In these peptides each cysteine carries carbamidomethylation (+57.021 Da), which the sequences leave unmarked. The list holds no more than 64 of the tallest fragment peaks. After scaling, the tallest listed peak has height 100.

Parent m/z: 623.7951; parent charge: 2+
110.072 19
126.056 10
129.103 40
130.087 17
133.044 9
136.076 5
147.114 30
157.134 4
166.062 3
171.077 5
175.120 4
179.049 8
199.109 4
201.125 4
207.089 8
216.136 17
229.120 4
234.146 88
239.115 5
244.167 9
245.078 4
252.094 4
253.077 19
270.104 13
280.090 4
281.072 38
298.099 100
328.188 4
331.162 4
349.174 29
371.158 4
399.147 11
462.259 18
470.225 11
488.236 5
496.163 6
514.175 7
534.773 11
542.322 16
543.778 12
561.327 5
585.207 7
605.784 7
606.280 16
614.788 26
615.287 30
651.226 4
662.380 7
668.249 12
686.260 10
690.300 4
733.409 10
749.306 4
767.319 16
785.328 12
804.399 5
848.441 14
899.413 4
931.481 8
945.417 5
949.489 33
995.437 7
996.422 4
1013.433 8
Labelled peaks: 110.072 = imm(H); 129.103 = y1-H2O; 130.087 = y1-NH3; 133.044 = a1; 147.114 = y1; 201.125 = TV internal; 216.136 = y2-H2O; 229.120 = ID internal; 234.146 = y2; 239.115 = HT internal; 270.104 = a2; 280.090 = b2-H2O; 298.099 = b2; 328.188 = VID internal; 331.162 = y3-H2O; 349.174 = y3; 399.147 = b3; 462.259 = y4; 496.163 = b4-H2O; 514.175 = b4; 534.773 = y10-H2O²⁺; 543.778 = y10²⁺; 561.327 = y5; 585.207 = b5; 614.788 = prec-H2O²⁺; 615.287 = prec-H2O²⁺ 13C; 662.380 = y6; 668.249 = b6-H2O; 686.260 = b6; 733.409 = y7; 767.319 = b7-H2O; 785.328 = b7; 848.441 = y8; 931.481 = y9-H2O; 949.489 = y9; 995.437 = b9-H2O; 1013.433 = b9
Top hit: CHTDATVIDSK (prob. 99%)
PTMs: only the fixed ones
Calculated monoisotopic mass: 1245.5660 Da
Bond coverage: 10 of 10
From protein: All-trans-retinol dehydrogenase [NAD(+)] ADH4 (ADH4, P08319)
Protein's organism: Homo sapiens
Precursor neutral mass: 1245.576 Da

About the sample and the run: The sample derives from Homo sapiens. Conditions of this sample: method: Q Exactive, LC-MS/MS. Fragmentation | HCD.